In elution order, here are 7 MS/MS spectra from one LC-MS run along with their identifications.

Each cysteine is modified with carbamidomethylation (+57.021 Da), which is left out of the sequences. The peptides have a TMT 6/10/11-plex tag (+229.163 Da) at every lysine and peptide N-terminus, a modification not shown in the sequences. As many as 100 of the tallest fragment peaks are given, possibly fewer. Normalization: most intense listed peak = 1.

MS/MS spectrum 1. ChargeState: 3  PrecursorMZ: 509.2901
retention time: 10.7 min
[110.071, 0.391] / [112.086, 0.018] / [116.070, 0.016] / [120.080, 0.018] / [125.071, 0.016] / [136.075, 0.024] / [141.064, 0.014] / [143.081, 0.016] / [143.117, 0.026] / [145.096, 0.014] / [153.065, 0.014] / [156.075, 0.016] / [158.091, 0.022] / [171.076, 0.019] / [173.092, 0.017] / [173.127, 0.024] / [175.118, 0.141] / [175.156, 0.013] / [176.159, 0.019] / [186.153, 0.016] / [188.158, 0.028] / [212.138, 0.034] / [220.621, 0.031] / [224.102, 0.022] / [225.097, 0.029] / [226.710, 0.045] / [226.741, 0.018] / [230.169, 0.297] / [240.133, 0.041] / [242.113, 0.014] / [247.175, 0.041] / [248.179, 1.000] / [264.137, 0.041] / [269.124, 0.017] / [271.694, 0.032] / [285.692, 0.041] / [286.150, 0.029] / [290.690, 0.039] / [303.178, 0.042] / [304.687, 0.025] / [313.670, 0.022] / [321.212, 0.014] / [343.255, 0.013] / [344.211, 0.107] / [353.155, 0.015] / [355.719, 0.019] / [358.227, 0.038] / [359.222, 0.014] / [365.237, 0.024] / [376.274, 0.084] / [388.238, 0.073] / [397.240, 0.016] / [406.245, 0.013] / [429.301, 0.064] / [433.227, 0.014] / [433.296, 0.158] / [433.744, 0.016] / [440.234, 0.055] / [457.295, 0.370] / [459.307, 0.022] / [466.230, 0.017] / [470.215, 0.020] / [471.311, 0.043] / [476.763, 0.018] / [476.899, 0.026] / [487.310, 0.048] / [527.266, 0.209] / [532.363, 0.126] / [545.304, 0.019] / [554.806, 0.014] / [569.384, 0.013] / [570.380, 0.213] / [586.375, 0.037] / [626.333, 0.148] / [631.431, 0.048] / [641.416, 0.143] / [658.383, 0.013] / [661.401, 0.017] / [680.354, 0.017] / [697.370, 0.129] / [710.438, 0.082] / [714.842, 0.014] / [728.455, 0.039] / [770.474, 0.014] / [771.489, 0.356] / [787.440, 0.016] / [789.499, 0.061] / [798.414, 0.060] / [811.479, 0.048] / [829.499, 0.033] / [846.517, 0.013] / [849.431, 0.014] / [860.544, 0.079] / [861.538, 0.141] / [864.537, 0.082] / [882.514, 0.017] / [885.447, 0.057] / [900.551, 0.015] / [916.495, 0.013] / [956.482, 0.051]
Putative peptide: NLIASTAVSHQR
Certainty: 99%
Monoisotopic mass: 1524.8575 Da
Precursor mass error: -5.9 ppm
Explained intensity: 45%
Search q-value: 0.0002
Peak identities: 110.071 -> Imm-H, 112.086 -> Imm-R-NH3, 145.096 -> int. TA-CO, 158.091 -> y1-NH3, 173.092 -> int. TA, 175.118 -> y1, 220.621 -> y3^2+, 225.097 -> int. SH, 230.169 -> tag ion, 264.137 -> y4^2+, 286.150 -> y2-NH3, 303.178 -> y2, 313.670 -> y5^2+, 344.211 -> b1, 353.155 -> int. SHQ, 429.301 -> a2, 440.234 -> y3, 457.295 -> b2, 527.266 -> y4, 570.380 -> b3, 626.333 -> y5, 641.416 -> b4, 697.370 -> y6, 710.438 -> b5-H2O, 798.414 -> y7, 811.479 -> b6-H2O, 829.499 -> b6, 882.514 -> b7-H2O, 885.447 -> y8, 956.482 -> y9

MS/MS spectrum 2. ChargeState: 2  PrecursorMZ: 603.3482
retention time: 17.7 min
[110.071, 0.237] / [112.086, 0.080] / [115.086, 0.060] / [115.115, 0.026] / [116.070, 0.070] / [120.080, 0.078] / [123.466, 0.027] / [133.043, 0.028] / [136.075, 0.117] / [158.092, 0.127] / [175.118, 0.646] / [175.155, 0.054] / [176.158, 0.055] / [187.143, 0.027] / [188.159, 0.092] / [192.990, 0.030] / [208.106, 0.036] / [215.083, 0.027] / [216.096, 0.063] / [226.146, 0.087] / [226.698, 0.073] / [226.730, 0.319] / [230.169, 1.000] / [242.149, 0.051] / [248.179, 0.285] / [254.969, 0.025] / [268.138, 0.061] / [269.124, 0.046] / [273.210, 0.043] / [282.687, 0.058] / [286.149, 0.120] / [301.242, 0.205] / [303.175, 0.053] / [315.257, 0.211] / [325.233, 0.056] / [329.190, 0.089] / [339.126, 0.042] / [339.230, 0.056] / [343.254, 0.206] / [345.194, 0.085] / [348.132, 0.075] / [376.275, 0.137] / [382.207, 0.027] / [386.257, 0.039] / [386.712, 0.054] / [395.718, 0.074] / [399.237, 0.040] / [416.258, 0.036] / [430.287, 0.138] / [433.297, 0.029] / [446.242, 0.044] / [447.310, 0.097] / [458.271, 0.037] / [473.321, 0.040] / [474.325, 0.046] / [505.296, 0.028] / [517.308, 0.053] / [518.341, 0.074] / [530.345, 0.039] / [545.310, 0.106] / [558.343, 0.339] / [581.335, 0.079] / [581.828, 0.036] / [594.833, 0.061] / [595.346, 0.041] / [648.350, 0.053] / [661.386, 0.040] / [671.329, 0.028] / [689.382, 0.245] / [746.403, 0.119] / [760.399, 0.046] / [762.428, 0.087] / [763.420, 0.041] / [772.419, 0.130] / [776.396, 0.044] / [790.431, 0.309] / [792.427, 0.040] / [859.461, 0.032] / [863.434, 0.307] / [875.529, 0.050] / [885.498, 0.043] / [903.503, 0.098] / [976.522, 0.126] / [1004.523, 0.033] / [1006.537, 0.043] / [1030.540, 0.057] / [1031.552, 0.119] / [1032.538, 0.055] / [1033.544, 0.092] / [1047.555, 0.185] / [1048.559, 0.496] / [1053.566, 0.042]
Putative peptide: LSQMTLQR
Certainty: 90%
Monoisotopic mass: 1204.6801 Da
Precursor mass error: +1.5 ppm
Explained intensity: 49%
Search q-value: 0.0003
Peak identities: 112.086 -> Imm-R-NH3, 158.092 -> y1-NH3, 175.118 -> y1, 230.169 -> tag ion, 286.149 -> y2-NH3, 303.175 -> y2, 315.257 -> a1, 343.254 -> b1, 399.237 -> y3-NH3, 416.258 -> y3, 430.287 -> b2, 517.308 -> y4, 530.345 -> a3, 558.343 -> b3, 594.833 -> parent-NH3^2+, 648.350 -> y5, 661.386 -> a4, 689.382 -> b4, 762.428 -> a5, 763.420 -> a5 M+1, 772.419 -> b5-H2O, 776.396 -> y6, 790.431 -> b5, 863.434 -> y7, 875.529 -> a6, 885.498 -> b6-H2O, 903.503 -> b6, 1031.552 -> b7, 1032.538 -> b7 M+1

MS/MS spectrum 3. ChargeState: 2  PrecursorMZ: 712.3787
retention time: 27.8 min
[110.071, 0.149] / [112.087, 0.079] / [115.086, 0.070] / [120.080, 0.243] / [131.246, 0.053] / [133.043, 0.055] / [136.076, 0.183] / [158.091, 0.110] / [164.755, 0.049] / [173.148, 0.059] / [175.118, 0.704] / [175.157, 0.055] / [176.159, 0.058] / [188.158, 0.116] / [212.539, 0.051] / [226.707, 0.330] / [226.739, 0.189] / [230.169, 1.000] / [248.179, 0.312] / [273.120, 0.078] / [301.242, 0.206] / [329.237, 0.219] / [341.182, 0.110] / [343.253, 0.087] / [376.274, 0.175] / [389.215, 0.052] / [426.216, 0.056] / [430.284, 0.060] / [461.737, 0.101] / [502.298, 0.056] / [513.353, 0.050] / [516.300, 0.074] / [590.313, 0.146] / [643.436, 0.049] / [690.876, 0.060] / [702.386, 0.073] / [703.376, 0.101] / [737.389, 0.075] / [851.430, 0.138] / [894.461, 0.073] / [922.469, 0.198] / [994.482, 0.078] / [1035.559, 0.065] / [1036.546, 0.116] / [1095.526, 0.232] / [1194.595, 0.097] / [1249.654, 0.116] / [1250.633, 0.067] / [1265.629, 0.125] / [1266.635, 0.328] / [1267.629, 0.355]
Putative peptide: VTCFNALVDR
Certainty: 99%
Monoisotopic mass: 1422.7492 Da
Precursor mass error: -4.5 ppm
Explained intensity: 53%
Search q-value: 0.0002
Peak identities: 112.087 -> Imm-R-NH3, 120.080 -> Imm-F, 133.043 -> Imm-C(cam), 158.091 -> y1-NH3, 175.118 -> y1, 230.169 -> tag ion, 273.120 -> y2-NH3, 301.242 -> a1, 329.237 -> b1, 389.215 -> y3, 430.284 -> b2, 502.298 -> y4, 590.313 -> b3, 703.376 -> parent-H2O^2+, 737.389 -> b4, 851.430 -> b5, 894.461 -> a6, 922.469 -> b6, 994.482 -> y8, 1035.559 -> b7, 1095.526 -> y9, 1249.654 -> b9

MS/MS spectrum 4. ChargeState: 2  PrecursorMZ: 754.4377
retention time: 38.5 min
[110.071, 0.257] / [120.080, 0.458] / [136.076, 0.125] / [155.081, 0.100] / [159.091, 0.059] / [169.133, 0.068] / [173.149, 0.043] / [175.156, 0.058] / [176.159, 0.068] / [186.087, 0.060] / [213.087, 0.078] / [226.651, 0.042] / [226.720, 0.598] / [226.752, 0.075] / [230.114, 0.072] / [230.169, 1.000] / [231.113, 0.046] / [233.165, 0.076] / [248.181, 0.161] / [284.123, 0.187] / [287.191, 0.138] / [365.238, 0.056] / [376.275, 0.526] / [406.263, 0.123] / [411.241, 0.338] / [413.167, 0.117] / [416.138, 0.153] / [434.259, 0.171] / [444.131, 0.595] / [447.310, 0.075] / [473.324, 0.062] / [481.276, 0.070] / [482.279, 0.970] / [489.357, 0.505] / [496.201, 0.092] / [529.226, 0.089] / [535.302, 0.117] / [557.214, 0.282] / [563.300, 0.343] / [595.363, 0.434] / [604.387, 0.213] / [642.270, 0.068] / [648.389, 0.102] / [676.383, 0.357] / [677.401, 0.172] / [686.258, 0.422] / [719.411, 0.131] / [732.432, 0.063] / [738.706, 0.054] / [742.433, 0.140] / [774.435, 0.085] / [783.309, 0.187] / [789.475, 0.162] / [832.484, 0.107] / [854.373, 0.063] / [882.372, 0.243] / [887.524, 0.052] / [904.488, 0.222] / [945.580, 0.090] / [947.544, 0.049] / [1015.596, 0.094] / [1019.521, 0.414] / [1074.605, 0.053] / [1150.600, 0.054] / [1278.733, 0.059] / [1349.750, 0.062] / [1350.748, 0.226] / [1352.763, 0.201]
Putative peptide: GFELIDDIK
Certainty: 99%
Monoisotopic mass: 1506.8699 Da
Precursor mass error: -6.0 ppm
Explained intensity: 40%
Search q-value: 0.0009
Peak identities: 120.080 -> Imm-F, 230.169 -> tag ion, 287.191 -> b1, 376.275 -> y1, 406.263 -> a2, 434.259 -> b2, 489.357 -> y2, 535.302 -> a3, 563.300 -> b3, 604.387 -> y3, 648.389 -> a4, 676.383 -> b4, 719.411 -> y4, 789.475 -> b5, 832.484 -> y5, 904.488 -> b6, 945.580 -> y6, 1019.521 -> b7

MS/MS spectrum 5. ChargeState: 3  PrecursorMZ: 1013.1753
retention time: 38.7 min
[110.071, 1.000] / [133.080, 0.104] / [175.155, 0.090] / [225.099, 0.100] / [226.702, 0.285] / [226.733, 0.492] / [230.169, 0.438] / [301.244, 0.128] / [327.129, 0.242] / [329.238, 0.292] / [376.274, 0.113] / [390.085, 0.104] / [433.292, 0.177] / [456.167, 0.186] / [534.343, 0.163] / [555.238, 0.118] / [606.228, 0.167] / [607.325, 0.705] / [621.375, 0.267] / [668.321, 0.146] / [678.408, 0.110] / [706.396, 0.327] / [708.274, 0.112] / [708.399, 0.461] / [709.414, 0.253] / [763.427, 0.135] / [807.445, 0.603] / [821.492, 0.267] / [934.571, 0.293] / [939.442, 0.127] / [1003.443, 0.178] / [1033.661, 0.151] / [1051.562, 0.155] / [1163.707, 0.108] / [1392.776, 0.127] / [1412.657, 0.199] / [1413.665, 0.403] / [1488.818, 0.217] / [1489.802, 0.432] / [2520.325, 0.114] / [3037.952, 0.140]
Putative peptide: VYDVTPFMDDHPGGDEVLLSSTGK
Certainty: 99%
Monoisotopic mass: 3036.5156 Da
Precursor mass error: -3.8 ppm
Explained intensity: 67%
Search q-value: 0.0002
From protein: Cytochrome b5 isoform E (CYTB5-E, Q42342)
Protein positions: 30-53
Peak identities: 110.071 -> Imm-H, 230.169 -> tag ion, 301.244 -> a1, 327.129 -> int. PGGD, 329.238 -> b1, 376.274 -> y1, 433.292 -> y2, 456.167 -> int. PGGDE, 534.343 -> y3, 555.238 -> int. PGGDEV, 606.228 -> int. PFMDD, 607.325 -> b3, 621.375 -> y4, 678.408 -> a4, 706.396 -> b4, 708.399 -> y5, 709.414 -> y5 M+1, 807.445 -> b5, 821.492 -> y6, 934.571 -> y7, 1051.562 -> b7, 1412.657 -> b10, 1488.818 -> y13

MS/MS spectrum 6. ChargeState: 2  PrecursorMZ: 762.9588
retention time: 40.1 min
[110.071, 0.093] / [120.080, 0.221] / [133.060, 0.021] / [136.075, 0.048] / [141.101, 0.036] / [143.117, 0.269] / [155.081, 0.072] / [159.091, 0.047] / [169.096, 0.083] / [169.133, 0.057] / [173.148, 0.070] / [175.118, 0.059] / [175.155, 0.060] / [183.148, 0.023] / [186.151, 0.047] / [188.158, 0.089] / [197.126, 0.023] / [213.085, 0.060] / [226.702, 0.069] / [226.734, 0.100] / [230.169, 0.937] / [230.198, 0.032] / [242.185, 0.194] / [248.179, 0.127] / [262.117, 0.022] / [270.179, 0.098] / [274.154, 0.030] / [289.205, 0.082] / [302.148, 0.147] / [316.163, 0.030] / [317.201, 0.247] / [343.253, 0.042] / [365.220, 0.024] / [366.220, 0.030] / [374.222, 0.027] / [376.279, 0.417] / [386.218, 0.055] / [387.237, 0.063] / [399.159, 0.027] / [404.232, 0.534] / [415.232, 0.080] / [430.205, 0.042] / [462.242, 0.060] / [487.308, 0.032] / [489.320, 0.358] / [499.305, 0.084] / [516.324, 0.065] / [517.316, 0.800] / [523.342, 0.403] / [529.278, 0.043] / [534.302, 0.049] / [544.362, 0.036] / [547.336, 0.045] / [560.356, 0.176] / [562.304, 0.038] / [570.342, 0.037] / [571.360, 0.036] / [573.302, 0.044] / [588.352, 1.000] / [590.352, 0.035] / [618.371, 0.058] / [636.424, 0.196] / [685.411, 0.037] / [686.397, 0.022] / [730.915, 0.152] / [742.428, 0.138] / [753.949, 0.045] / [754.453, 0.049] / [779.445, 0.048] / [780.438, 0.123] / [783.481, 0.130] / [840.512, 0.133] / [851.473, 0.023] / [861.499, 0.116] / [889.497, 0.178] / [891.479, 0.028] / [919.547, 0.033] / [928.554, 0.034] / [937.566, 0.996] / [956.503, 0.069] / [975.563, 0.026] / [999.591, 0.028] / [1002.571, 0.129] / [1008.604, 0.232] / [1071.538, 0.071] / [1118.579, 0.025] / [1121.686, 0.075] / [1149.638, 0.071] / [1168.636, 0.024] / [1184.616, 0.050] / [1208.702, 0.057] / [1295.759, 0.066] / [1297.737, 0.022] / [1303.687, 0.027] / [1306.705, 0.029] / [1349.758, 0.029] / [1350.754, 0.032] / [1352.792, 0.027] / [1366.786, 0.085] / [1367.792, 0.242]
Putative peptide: SSLAPGFLFK
Certainty: 99%
Monoisotopic mass: 1523.9117 Da
Precursor mass error: -5.7 ppm
Explained intensity: 68%
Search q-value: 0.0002
Peak identities: 120.080 -> Imm-F, 141.101 -> int. AP-CO, 155.081 -> int. PG, 169.096 -> int. AP, 230.169 -> tag ion, 289.205 -> a1, 302.148 -> int. PGF, 317.201 -> b1, 376.279 -> y1, 386.218 -> b2-H2O, 404.232 -> b2, 415.232 -> int. PGFL, 489.320 -> a3, 499.305 -> b3-H2O, 517.316 -> b3, 523.342 -> y2, 560.356 -> a4, 562.304 -> int. PGFLF, 570.342 -> b4-H2O, 588.352 -> b4, 636.424 -> y3, 685.411 -> b5, 742.428 -> b6, 753.949 -> parent-H2O^2+, 754.453 -> parent-NH3^2+, 840.512 -> y5, 861.499 -> a7, 889.497 -> b7, 937.566 -> y6, 1002.571 -> b8, 1008.604 -> y7, 1121.686 -> y8, 1149.638 -> b9

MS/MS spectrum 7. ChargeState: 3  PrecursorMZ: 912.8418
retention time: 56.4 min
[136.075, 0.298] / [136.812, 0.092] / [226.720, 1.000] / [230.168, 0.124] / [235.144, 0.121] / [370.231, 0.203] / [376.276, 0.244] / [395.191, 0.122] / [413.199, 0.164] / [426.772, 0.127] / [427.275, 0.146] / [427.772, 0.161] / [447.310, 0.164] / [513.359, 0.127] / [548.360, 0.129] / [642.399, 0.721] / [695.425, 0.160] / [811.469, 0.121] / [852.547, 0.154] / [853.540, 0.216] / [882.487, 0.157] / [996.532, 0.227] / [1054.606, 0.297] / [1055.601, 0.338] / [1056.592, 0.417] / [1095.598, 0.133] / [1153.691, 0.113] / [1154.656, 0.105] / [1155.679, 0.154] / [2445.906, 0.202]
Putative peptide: GIIEPISDVYVNLVNADFTAK
Certainty: 90%
Monoisotopic mass: 2735.5151 Da
Precursor mass error: -4.2 ppm
Explained intensity: 51%
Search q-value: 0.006
Peak identities: 136.075 -> Imm-Y, 230.168 -> tag ion, 376.276 -> y1, 413.199 -> int. PISD, 447.310 -> y2, 513.359 -> b3, 548.360 -> y3, 642.399 -> b4, 695.425 -> y4, 852.547 -> b6, 1054.606 -> b8, 1055.601 -> b8 M+1, 1056.592 -> b8 M+2, 1153.691 -> b9

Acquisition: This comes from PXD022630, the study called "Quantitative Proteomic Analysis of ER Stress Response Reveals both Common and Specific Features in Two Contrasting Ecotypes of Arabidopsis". The sample derives from Arabidopsis thaliana. The study compares the proteome response to endoplasmic reticulum stress, induced by tunicamycin, in seedlings of two Arabidopsis ecotypes (Col and Ler) differing in stress sensitivity, with a bzip28 bzip60 double mutant in the Col background as a further control. Untreated and treated seedlings were analysed in three biological replicates using TMT isobaric labelling, so each run holds a mix of conditions. Sample conditions: material: whole seedlings. The protease used was trypsin. The fragmentation method was HCD, and the measurements were made on Q Exactive.